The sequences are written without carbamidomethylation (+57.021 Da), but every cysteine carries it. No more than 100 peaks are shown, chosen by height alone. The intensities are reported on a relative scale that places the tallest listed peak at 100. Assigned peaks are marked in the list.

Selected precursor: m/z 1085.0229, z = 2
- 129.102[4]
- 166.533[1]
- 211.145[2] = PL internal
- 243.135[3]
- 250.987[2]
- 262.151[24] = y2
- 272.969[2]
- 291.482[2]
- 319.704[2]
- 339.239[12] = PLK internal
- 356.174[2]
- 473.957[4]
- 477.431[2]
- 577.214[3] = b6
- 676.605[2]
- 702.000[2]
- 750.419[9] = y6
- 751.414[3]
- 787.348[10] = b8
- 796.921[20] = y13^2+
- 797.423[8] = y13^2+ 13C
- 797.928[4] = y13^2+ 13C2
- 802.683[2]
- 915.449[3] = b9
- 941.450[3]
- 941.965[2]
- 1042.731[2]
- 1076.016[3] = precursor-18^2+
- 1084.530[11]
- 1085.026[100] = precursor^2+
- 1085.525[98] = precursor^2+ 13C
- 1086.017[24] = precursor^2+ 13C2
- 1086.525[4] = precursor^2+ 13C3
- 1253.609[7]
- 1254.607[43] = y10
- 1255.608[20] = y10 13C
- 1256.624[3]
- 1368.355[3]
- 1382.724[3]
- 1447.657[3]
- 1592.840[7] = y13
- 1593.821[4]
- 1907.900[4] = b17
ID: ATDSSDPLKPYQ[Deamidated]DFIIDSR
How sure: 90%
Mods: deamidation on Q12 | Chemical formula: C95H145N23O35 | Theoretical neutral mass: 2168.0273 Da | Share of listed intensity explained: 84% | Taxon: Homo sapiens | Order not fixed by the main ion series: A1-D6, P7-L8, P10-D13, F14-D17, S18-R19

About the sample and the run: This sample is of Homo sapiens origin. Digestion enzyme: trypsin. Peptide fragmentation: HCD.